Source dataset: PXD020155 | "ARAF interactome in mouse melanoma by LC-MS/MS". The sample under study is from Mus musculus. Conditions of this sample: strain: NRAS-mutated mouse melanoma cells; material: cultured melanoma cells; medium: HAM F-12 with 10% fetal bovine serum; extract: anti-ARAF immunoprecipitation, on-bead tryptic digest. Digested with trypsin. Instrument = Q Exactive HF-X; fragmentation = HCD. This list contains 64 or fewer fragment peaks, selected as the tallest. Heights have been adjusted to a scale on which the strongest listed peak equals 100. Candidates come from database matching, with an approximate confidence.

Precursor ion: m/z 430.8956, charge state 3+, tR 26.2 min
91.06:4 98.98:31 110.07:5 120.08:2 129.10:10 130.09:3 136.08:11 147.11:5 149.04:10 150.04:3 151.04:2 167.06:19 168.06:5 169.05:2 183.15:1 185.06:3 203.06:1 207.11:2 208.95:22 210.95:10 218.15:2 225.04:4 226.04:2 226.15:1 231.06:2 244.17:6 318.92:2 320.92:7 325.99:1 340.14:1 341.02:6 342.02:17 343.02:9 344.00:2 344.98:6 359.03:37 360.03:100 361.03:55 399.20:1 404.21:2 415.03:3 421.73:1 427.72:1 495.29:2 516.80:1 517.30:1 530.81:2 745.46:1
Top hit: DDAMLLKGKGDK
ID confidence: 90%
Formula: C54H95N15O19S; Calculated mass: 1289.6649 Da; Precursor error: +0.0 ppm; Intensity explained: 6%; Backbone bonds with an ion: 4 of 11; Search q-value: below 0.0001; Source protein: 60 kDa heat shock protein, mitochondrial (Hspd1, P63038); Protein positions: 353-364; Organism: Mus musculus; Neutral mass: 1289.665 Da; Order not fixed by the main ion series: M4-L5, L6-D11
Fragment annotation:
147.11: y1
745.46: y7
495.29: y9^2
530.81: y10^2
231.06: b2
129.10: y1-18
130.09: y1-17
203.06: a2